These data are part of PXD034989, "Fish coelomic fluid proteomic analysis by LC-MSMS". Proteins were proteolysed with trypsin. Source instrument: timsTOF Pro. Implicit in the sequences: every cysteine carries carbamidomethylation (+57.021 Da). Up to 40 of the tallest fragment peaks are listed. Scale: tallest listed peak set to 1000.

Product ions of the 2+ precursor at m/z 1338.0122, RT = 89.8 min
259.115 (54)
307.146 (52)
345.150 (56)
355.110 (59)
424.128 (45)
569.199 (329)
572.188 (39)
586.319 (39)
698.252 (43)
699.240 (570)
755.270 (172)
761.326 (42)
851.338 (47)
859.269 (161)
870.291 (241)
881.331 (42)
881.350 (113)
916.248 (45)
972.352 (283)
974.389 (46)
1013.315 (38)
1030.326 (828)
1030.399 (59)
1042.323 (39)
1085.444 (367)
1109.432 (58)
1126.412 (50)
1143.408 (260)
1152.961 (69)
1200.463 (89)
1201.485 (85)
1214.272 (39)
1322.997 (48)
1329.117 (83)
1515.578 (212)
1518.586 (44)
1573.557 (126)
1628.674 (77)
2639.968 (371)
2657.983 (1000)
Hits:
1) CPNSQECLLDEWICDGEM(+15.99)DCK (0.90)
Mods: oxidation on M18
Calculated mass: 2674.0114 Da
Mass error: -0.6 ppm
Matched intensity: 61%
Bond coverage: 8 of 20
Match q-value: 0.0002
Precursor neutral mass: 2674.010 Da
Ions assigned: 307.146 [y2], 355.110 [b3-NH3], 569.199 [y4], 698.252 [y5], 699.240 [b6-NH3], 755.270 [y6], 859.269 [b7-NH3], 870.291 [y7], 972.352 [b8-NH3], 1013.315 [y8-NH3], 1030.326 [y8], 1085.444 [b9-NH3], 1143.408 [y9], 1200.463 [b10-NH3], 1515.578 [b12-NH3], 1573.557 [y12], 1628.674 [b13-NH3]